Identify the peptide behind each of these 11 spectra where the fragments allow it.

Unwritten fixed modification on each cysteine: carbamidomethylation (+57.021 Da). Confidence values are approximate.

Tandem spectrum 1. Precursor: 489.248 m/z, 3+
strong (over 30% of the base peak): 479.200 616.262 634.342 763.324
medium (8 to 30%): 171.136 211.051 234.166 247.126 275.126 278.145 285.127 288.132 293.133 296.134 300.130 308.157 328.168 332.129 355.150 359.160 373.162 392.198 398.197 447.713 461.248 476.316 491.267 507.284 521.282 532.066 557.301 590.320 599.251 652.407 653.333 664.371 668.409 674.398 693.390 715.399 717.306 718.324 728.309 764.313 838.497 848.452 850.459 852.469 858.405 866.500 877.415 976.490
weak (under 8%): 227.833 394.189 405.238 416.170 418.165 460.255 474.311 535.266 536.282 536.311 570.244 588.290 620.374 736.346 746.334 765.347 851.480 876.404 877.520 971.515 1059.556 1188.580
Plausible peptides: no peptide assigned

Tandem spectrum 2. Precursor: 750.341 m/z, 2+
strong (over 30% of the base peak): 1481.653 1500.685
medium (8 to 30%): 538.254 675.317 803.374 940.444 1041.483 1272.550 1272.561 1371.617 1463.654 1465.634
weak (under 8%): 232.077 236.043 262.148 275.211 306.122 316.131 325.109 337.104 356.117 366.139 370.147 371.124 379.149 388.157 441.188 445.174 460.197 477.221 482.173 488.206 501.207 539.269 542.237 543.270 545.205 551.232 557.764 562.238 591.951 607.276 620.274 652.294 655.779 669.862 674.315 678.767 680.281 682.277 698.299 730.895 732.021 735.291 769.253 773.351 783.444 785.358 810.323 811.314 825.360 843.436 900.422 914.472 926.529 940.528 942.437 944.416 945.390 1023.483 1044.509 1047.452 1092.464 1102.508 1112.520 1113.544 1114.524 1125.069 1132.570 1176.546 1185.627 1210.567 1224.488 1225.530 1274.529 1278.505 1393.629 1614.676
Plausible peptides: unknown

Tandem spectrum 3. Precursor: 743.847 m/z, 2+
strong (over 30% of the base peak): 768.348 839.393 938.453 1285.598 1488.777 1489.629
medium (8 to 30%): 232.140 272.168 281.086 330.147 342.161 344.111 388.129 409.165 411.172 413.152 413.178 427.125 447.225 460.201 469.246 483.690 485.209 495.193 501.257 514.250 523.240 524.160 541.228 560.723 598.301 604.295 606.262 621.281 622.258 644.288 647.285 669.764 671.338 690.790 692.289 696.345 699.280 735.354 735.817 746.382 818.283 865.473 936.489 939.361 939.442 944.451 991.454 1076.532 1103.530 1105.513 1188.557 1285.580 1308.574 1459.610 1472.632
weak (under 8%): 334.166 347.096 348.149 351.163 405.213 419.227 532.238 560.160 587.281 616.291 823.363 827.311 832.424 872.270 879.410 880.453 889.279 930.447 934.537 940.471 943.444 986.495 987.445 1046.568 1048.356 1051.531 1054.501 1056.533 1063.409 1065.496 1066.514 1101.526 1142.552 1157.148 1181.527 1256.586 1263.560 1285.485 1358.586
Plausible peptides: no peptide assigned

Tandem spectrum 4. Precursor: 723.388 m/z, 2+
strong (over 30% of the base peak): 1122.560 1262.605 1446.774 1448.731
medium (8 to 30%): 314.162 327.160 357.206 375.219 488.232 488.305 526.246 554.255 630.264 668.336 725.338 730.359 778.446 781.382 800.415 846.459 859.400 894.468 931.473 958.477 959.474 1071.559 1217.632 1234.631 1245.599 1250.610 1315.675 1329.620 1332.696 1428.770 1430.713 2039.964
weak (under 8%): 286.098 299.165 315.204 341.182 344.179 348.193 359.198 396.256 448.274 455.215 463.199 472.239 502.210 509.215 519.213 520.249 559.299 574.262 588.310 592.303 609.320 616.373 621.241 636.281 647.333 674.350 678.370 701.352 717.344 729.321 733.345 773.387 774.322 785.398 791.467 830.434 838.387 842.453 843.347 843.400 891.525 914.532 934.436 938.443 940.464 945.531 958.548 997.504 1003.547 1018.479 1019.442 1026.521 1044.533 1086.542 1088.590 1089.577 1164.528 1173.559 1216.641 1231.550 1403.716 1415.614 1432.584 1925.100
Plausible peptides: no peptide assigned

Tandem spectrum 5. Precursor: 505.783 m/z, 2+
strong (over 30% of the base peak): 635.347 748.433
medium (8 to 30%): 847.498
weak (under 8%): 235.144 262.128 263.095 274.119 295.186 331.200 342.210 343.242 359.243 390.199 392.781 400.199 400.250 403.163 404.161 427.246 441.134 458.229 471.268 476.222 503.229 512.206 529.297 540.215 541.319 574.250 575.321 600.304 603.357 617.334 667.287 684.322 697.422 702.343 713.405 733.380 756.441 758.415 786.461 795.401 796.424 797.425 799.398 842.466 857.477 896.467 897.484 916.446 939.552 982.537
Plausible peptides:
  YVIEFIAR, moderate, 65%
Identified fragments:
235.144: a2
342.210: y3-NH3
359.243: y3
617.334: y5-H2O
635.347: y5
748.433: y6
847.498: y7

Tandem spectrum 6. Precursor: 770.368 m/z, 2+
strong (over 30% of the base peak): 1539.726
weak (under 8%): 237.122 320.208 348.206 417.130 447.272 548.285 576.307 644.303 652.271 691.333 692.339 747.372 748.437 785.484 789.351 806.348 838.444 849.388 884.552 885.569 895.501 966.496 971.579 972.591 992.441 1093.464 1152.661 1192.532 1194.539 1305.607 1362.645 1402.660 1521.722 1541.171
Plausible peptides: no peptide assigned

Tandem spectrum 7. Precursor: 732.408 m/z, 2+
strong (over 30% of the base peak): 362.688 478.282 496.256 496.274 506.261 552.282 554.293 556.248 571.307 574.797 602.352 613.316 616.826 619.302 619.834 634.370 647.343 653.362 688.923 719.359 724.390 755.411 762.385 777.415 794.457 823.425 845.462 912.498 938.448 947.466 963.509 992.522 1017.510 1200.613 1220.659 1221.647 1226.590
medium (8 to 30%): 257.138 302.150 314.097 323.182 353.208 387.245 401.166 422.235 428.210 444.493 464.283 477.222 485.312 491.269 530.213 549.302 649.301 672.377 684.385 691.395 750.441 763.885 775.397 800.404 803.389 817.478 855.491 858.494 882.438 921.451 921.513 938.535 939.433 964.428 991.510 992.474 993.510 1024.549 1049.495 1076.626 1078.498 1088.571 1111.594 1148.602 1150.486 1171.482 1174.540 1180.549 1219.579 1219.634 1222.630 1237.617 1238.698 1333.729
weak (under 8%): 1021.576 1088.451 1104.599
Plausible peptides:
  APIASIHSVDLDLL, moderate, 75%
Identified fragments:
353.208: b4
422.235: b5-H2O
496.256: b10(2+)
672.377: b7-H2O
777.415: b8
858.494: b9-H2O
991.510: b10
1024.549: y9
1104.599: b11
1111.594: y10
1219.634: b12

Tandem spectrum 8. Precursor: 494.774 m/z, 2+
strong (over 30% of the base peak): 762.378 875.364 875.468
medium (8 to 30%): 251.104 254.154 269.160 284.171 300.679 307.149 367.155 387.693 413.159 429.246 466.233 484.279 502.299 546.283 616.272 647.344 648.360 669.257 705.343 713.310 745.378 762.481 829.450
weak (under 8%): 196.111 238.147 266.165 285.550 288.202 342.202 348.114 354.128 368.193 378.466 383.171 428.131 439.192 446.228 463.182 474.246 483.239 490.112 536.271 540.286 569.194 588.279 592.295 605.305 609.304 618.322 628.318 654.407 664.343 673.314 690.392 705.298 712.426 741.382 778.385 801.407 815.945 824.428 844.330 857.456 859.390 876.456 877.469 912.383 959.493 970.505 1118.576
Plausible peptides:
  LLDYSLHK, high, 90%
Calculated monoisotopic mass: 987.5389 Da
From protein: Protein canopy homolog 3 (Cnpy3, Q9DAU1)
Identified fragments:
284.171: y2
342.202: b3
484.279: y4
592.295: b5
647.344: y5
762.378: y6
824.428: b7-H2O
857.456: y7-H2O
875.468: y7

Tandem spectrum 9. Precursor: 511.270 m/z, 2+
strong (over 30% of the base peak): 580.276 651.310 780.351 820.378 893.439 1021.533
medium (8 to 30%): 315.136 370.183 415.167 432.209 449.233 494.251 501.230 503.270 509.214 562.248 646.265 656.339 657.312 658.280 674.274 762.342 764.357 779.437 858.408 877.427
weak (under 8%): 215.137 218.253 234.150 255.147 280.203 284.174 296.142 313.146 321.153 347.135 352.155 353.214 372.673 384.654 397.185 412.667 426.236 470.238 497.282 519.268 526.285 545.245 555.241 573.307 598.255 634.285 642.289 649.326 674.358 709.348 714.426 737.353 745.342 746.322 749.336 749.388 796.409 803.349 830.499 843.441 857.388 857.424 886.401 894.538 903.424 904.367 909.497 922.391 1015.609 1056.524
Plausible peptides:
  KLEAMTNSK, very high, 98%
Calculated monoisotopic mass: 1020.5274 Da
From protein: Vinculin (Vcl, Q64727)
Identified fragments:
353.214: b3-H2O
432.209: y4-NH3
449.233: y4
573.307: b5
580.276: y5
634.285: y6-NH3
651.310: y6
656.339: b6-H2O
674.358: b6
762.342: y7-H2O
780.351: y7
857.424: b8-H2O
858.408: b8-NH3
893.439: y8
1021.533: precursor

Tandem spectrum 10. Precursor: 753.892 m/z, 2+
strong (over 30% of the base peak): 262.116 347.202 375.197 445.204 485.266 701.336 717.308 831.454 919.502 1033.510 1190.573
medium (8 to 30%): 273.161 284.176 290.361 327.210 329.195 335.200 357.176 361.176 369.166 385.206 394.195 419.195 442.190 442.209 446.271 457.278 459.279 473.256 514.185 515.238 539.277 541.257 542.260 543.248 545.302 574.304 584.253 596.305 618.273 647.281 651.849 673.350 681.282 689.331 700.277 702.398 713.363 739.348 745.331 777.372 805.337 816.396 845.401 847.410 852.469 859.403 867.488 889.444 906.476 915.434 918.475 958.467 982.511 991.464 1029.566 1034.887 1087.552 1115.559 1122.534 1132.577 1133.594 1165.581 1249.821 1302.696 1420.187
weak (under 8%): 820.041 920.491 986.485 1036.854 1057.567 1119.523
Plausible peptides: unidentified

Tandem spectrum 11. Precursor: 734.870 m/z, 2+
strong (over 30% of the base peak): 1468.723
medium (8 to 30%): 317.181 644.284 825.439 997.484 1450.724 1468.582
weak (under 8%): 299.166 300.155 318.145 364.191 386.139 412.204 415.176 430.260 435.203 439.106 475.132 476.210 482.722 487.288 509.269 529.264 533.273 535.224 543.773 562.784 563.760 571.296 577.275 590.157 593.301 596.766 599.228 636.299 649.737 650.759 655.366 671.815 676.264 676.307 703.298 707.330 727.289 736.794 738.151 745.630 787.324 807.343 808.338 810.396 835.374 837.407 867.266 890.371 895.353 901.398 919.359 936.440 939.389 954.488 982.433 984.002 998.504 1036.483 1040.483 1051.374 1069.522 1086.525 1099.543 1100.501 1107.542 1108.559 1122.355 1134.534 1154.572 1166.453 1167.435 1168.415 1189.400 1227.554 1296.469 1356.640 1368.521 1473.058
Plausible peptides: not identified

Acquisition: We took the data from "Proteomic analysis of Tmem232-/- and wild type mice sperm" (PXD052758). Sample source (organism): Mus musculus. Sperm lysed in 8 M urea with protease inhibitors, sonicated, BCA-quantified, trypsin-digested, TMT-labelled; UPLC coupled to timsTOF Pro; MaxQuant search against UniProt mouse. The protein sample was treated with trypsin for digestion. Instrument: timsTOF Pro. Charge deconvolution was applied to those fragments whose charge was readable.